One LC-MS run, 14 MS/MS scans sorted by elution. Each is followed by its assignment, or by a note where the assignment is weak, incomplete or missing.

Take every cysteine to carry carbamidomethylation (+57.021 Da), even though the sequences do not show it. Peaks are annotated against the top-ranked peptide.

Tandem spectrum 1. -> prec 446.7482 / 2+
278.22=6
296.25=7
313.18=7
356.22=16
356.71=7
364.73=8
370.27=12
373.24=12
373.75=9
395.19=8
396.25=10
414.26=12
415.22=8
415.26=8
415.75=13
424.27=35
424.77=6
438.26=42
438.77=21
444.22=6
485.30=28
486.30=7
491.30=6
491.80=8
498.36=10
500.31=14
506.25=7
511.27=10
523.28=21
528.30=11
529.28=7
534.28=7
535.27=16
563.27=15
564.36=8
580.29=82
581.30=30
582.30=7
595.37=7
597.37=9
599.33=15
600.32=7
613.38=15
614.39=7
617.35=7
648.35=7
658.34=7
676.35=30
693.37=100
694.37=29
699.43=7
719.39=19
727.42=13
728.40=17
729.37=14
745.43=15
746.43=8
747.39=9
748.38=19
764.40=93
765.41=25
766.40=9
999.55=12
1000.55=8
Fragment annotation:
395.19	y3 +DNF
523.28	y4 +K
580.29	y5 +G
693.37	y6 +I
764.40	y7 +A
313.18	b3 +KAI
370.27	b4 +G
498.36	b5 +K
613.38	b6 +D
727.42	b7 +N
506.25	y4-NH3
563.27	y5-NH3
676.35	y6-NH3
747.39	y7-NH3
296.25	b3-NH3
595.37	b6-H2O
699.43	a7
581.30	y5 M+1
614.39	b6 M+1
694.37	y6 M+1
765.41	y7 M+1
Putative peptide: KAIGKDNF, 0.99
Precursor mass error: +0.5 ppm; Explained intensity: 51%; Protein match: Dihydropyrimidinase-related protein 3 (DPYSL3, Q14195)

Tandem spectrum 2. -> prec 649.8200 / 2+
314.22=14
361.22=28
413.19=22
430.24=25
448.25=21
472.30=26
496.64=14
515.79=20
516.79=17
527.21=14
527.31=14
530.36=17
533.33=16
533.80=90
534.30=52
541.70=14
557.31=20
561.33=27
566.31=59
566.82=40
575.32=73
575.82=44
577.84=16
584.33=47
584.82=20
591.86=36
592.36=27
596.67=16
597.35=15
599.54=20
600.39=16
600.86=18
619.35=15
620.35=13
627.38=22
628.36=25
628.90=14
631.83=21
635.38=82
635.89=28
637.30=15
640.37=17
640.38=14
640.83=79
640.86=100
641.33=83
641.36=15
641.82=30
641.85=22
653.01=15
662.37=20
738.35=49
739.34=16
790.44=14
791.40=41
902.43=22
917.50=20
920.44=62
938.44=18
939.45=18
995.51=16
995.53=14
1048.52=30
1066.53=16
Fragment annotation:
637.30	y5
738.35	y6 +T
938.44	y8 +SL
1066.53	y9 +K
533.80	y9^2+
584.33	y10^2+ +T
361.22	b3 +MTK
448.25	b4 +S
561.33	b5 +L
662.37	b6 +T
791.40	b7 +E
920.44	b8 +E
1048.52	b9 +K
430.24	b4-H2O
902.43	b8-H2O
575.32	b10^2+ or y10-H2O^2+
640.86	precursor-H2O^2+
739.34	y6 M+1
Putative peptide: MTKSLTEEKTM, 0.99
Precursor mass error: -0.3 ppm; Explained intensity: 37%; Protein match: Proline-rich protein PRCC (PRCC, Q92733)

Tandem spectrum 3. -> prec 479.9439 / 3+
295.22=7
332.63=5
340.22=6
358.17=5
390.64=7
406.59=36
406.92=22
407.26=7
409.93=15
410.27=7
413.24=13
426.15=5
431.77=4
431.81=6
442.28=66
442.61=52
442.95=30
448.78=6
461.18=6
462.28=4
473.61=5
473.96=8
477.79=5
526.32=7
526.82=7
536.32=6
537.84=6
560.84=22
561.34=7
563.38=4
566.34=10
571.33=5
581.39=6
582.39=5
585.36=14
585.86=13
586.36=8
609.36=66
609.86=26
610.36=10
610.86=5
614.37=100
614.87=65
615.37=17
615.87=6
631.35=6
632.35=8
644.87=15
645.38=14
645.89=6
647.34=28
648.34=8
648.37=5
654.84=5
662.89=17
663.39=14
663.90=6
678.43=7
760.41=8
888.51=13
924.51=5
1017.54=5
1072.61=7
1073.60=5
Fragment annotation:
413.24	y3 +EKH
647.34	y5 +PH
760.41	y6 +L
1017.54	y8 +EK
614.37	y10^2+ +PL
409.93	y10^3+
662.89	y11^2+ +P
442.28	y11^3+
678.43	b6
888.51	y7 or b8
473.96	precursor-H2O^3+
648.34	y5 M+1
Putative peptide: LPPLEKLPHEKH, 0.99
Precursor mass error: -2.9 ppm; Explained intensity: 31%; Protein match: U1 small nuclear ribonucleoprotein 70 kDa (SNRNP70, P08621)

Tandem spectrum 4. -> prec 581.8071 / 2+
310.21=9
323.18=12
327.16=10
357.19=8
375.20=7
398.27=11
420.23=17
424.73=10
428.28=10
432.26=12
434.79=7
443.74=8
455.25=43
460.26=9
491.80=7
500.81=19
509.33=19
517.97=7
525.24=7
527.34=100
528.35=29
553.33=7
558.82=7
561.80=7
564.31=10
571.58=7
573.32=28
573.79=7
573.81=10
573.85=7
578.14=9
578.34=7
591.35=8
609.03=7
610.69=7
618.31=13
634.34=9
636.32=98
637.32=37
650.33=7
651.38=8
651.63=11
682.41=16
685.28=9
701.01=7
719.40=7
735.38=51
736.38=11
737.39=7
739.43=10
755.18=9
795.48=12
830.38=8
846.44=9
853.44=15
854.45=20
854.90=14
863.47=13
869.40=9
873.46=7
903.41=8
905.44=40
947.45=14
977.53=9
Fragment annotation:
310.21	y2 +KY
636.32	y5 +PND
735.38	y6 +V
863.47	y7 +K
432.26	y7^2+
553.33	y9^2+ +EL
428.28	b4
527.34	b5 +V
853.44	b8 +PND
618.31	y5-H2O
846.44	y7-NH3
509.33	b5-H2O
528.35	b5 M+1
637.32	y5 M+1
736.38	y6 M+1
Putative peptide: GELKVPNDKY, 0.99
Precursor mass error: -2.9 ppm; Explained intensity: 44%; Protein match: Fumarate hydratase, mitochondrial (FH, P07954)

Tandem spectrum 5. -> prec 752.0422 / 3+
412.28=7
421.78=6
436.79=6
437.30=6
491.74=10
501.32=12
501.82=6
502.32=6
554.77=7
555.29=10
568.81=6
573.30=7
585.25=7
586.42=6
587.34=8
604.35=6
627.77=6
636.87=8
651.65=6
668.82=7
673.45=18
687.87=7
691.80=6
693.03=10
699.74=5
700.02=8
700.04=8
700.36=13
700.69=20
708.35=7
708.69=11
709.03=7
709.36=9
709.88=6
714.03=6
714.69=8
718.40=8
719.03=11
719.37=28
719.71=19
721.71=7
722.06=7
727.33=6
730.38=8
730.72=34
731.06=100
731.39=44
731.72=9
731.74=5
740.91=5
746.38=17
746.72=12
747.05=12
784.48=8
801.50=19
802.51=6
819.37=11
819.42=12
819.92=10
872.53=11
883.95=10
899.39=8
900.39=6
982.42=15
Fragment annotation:
673.45	y6
801.50	y7 +Q
872.53	y8 +A
501.32	y9^2+ +E
587.34	y11^2+ +GD
636.87	y12^2+ +V
883.95	y16^2+
700.36	y19^3+ +M(ox)GQ
982.42	b9
491.74	b9^2+
691.80	b13^2+
727.33	b14^2+ +A
708.69	b20^3+
784.48	y7-NH3
819.37	b8 or y15^2+
746.38	precursor-H2O^3+
802.51	y7 M+1
Putative peptide: VGM(ox)GQKDSYVGDEAQSKRGIL, 0.90
Precursor mass error: -0.5 ppm; Explained intensity: 26%

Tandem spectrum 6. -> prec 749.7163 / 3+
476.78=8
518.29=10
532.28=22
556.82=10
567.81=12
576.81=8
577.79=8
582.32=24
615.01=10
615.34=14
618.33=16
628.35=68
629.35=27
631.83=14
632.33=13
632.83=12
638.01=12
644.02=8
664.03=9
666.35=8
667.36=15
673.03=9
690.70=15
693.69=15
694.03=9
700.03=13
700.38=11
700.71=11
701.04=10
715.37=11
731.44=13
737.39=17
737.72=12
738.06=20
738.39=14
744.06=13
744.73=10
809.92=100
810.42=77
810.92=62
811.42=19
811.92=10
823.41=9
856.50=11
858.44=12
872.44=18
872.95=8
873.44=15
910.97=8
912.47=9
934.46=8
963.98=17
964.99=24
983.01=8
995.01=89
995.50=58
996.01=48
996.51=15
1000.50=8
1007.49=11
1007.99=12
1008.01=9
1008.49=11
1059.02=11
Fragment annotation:
628.35	y6
556.82	y10^2+
934.46	b8
532.28	b9^2+ +E
567.81	b10^2+ +A
631.83	b11^2+ +Q
809.92	b14^2+ +EKV
858.44	b15^2+ +P
963.98	b17^2+ +PN
1007.49	b18^2+ +S
629.35	y6 M+1
Putative peptide: YVKPVAM(ox)EEAQEKVPPNSTL picked at isotope +1, 0.90
Explained intensity: 25%; Protein match: S-arrestin (SAG, P10523)

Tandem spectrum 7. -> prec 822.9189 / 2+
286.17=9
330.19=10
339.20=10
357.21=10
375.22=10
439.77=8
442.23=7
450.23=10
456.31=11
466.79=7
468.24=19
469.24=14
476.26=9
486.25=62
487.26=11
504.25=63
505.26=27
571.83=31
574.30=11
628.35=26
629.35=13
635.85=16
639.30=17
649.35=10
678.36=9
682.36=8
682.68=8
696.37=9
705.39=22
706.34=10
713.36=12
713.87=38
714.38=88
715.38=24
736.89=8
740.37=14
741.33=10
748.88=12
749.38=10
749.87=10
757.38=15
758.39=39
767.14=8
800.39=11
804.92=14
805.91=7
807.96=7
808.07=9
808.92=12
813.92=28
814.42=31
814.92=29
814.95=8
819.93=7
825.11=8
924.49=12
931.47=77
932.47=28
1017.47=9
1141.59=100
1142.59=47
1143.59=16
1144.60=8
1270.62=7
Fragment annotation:
476.26	y4
705.39	y6 +KT
931.47	y8 +PE
1141.59	y10 +PL
1270.62	y11 +E
635.85	y11^2+
736.89	y13^2+ +TT
375.22	b4
504.25	b5 +E
714.38	b7 +PL
649.35	b12^2+
713.87	b13^2+ +E
757.38	b14^2+ +S
330.19	y3-H2O
357.21	b4-H2O
486.25	b5-H2O
696.37	b7-H2O
813.92	precursor-H2O^2+
487.26	b5-H2O M+1
505.26	b5 M+1
706.34	y6 M+1
715.38	b7 M+1
932.47	y8 M+1
1142.59	y10 M+1
Putative peptide: ATTTEPLPEKTQESL, 0.99
Precursor mass error: -1.3 ppm; Explained intensity: 58%; Protein match: Tumor protein D52 (TPD52, P55327)

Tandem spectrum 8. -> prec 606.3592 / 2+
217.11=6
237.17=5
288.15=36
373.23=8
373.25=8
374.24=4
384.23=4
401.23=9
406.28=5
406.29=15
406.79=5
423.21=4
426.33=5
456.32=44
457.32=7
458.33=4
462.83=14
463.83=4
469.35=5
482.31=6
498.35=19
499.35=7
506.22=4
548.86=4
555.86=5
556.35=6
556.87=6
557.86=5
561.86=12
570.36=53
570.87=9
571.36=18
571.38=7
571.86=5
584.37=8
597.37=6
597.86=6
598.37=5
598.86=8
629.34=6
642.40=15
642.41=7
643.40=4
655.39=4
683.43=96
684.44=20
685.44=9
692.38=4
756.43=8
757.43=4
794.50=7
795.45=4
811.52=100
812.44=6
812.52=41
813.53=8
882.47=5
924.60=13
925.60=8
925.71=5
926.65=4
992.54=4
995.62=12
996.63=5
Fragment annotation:
456.32	y4
570.36	y5 +N
683.43	y6 +L
811.52	y7 +K
406.29	y7^2+
924.60	y8 +I
462.83	y8^2+
995.62	y9 +A
498.35	y9^2+
555.86	y10^2+ +D
217.11	b2 +TD
288.15	b3 +A
401.23	b4 +I
642.40	b6 +KL
756.43	b7 +N
561.86	b10^2+ +PRL
794.50	y7-NH3
992.54	b9-NH3
373.23	a4
597.37	precursor-H2O^2+
457.32	y4 M+1
684.44	y6 M+1
757.43	b7 M+1
795.45	y7-NH3 M+1
812.44	y7 M+1
925.60	y8 M+1
996.63	y9 M+1
Putative peptide: TDAIKLNPRLA, 0.99
Precursor mass error: +0.4 ppm; Explained intensity: 68%

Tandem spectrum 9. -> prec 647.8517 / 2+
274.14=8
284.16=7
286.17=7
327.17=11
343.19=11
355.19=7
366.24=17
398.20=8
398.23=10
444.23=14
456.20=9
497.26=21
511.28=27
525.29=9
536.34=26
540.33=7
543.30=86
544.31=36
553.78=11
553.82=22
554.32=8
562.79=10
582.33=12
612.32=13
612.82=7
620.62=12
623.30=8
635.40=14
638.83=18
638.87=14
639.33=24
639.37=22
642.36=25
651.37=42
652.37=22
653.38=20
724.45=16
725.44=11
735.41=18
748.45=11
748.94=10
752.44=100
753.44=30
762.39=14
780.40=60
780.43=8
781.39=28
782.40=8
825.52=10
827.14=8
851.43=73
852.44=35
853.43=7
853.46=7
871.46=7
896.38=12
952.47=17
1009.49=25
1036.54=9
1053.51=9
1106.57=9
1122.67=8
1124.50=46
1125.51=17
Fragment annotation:
543.30	y6
642.36	y7 +V
1053.51	y11
525.29	b5
752.44	b7 +QV
1106.57	b11
1036.54	y11-NH3
635.40	b6-H2O
735.41	b7-NH3
497.26	a5
638.83	precursor-H2O^2+
544.31	y6 M+1
753.44	b7 M+1
Putative peptide: KLPEGQVPEGAGL, 0.99
Precursor mass error: -3.1 ppm; Explained intensity: 31%; Protein match: Protein AHNAK2 (AHNAK2, Q8IVF2)

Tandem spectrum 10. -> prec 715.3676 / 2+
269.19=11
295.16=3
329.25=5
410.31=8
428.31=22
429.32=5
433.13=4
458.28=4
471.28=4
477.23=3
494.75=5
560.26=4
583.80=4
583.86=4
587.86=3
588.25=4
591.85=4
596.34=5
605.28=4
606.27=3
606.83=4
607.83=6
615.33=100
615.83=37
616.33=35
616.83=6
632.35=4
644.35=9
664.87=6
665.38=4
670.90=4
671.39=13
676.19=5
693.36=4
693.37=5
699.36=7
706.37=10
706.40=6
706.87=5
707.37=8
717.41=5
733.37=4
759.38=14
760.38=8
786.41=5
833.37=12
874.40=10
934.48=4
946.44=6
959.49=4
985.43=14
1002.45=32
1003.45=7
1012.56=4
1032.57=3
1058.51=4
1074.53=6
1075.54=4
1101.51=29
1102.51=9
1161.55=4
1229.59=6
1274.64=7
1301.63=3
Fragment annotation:
269.19	y2 +IH
644.35	y5 +FVE
759.38	y6 +D
874.40	y7 +D
1002.45	y8 +Q
1101.51	y9 +V
1229.59	y10 +K
615.33	y10^2+
664.87	y11^2+ +V
329.25	b3 +TVK
428.31	b4 +V
671.39	b6 +QD
786.41	b7 +D
1032.57	b9 +FV
1161.55	b10 +E
1274.64	b11 +I
985.43	y8-NH3
410.31	b4-H2O
706.37	precursor-H2O^2+
429.32	b4 M+1
760.38	y6 M+1
1003.45	y8 M+1
1102.51	y9 M+1
Putative peptide: TVKVQDDFVEIH, 0.99
Precursor mass error: -3.0 ppm; Explained intensity: 57%; Protein match: Alpha-crystallin A chain (CRYAA, P02489)

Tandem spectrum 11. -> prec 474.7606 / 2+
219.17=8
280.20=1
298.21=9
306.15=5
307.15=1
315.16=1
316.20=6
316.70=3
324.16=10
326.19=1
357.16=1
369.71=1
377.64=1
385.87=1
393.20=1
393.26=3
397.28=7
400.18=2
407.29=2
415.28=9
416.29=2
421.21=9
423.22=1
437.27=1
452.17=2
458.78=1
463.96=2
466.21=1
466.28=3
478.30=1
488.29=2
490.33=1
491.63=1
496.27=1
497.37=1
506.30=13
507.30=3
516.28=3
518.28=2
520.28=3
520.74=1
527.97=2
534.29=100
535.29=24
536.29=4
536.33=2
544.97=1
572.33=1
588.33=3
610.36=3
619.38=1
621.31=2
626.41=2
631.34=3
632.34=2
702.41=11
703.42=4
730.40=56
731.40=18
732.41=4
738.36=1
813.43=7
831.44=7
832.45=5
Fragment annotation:
219.17	y2 +TV
415.28	y4 +PV
324.16	b3 +HGE
421.21	b4 +P
534.29	b5 +I
631.34	b6 +P
730.40	b7 +V
831.44	b8 +T
397.28	y4-H2O
306.15	b3-H2O
516.28	b5-H2O
813.43	b8-H2O
393.26	a4
506.30	a5
702.41	a7
416.29	y4 M+1
535.29	b5 M+1
731.40	b7 M+1
832.45	b8 M+1
Putative peptide: HGEPIPVTV, 0.99
Precursor mass error: -1.0 ppm; Explained intensity: 75%; Protein match: S-arrestin (SAG, P10523)

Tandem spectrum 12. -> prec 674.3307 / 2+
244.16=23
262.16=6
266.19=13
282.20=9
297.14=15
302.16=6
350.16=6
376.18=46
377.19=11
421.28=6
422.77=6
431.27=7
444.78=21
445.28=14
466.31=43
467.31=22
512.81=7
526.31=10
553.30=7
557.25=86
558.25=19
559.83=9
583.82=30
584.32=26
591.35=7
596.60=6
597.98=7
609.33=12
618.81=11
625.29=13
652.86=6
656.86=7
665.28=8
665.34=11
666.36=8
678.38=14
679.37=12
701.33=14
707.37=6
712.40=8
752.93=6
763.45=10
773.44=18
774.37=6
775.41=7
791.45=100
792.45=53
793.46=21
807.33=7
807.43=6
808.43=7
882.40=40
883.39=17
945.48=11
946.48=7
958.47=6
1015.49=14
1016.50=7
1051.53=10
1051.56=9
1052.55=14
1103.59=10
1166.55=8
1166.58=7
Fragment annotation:
297.14	y2 +DY
557.25	y4 +PY
882.40	y7 +PDL
266.19	b2 +KH
466.31	b4 +SL
282.20	b5^2+ +P
678.38	b6 +D
791.45	b7 +L
444.78	b8^2+ +P
1051.53	b9 +Y
526.31	b9^2+
1166.55	b10 +D
583.82	b10^2+
773.44	b7-H2O
763.45	a7
665.34	precursor-H2O^2+
558.25	y4 M+1
792.45	b7 M+1
883.39	y7 M+1
Putative peptide: KHSLPDLPYDY, 0.99
Precursor mass error: -2.8 ppm; Explained intensity: 53%; Protein match: Superoxide dismutase [Mn], mitochondrial (SOD2, P04179)

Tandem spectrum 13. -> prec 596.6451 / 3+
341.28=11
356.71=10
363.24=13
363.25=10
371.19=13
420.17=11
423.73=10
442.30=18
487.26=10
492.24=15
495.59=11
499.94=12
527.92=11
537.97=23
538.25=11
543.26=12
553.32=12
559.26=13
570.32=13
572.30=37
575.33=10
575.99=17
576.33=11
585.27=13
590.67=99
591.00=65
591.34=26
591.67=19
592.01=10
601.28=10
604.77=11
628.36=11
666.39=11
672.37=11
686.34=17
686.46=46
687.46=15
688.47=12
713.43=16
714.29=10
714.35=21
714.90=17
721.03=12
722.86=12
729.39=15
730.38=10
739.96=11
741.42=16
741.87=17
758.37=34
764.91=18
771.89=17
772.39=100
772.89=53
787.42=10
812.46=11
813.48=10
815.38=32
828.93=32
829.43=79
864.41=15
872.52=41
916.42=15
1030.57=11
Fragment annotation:
686.46	y6
872.52	y8 +GE
1030.57	y10 +GT
371.19	b3 +KNQ
572.30	b5 +NS
758.37	b6 +W
815.38	b7 +G
916.42	b8 +T
722.86	b13^2+
772.39	b14^2+ +V
828.93	b15^2+ +I
787.42	a7
487.26	b9^2+ or y9^2+
590.67	precursor-H2O^3+
687.46	y6 M+1
Putative peptide: KNQNSWGTGEDVKVIL, 0.99
Precursor mass error: -4.4 ppm; Explained intensity: 38%; Protein match: Lamin-B1 (LMNB1, P20700)

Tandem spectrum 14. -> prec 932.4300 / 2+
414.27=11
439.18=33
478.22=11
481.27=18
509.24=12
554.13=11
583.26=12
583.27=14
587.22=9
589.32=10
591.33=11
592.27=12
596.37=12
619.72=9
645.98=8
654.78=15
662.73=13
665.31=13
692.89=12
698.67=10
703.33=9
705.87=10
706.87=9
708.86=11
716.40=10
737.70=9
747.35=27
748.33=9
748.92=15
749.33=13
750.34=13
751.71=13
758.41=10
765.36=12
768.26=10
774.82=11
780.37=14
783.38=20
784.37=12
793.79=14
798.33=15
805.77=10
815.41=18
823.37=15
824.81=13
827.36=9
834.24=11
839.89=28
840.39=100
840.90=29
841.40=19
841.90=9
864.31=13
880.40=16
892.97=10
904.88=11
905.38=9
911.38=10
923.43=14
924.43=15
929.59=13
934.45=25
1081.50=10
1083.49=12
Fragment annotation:
481.27	y4
1081.50	y9
583.27	b7
783.38	b9 +SL
880.40	b10 +P
509.24	b6-NH3
765.36	b9-H2O
923.43	precursor-H2O^2+
784.37	b9 M+1
Putative peptide: NAPDGAGSLPCTELPHDL, 0.60

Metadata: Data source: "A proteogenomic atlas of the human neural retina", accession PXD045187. The sample was obtained from Homo sapiens. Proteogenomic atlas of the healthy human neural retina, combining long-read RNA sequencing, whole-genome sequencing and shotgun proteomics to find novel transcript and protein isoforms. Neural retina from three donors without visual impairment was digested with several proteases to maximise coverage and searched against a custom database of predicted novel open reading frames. Retina homogenised, reduced/alkylated, in-solution digestion with trypsin, chymotrypsin or LysC+AspN; Evosep One C18 (30 samples/day), timsTOF Pro 2, positive mode dda-PASEF. The proteins had been digested by chymotrypsin. The experiment used timsTOF Pro 2 as its mass spectrometer. Fragment masses are of low resolution, good to about 0.5 m/z.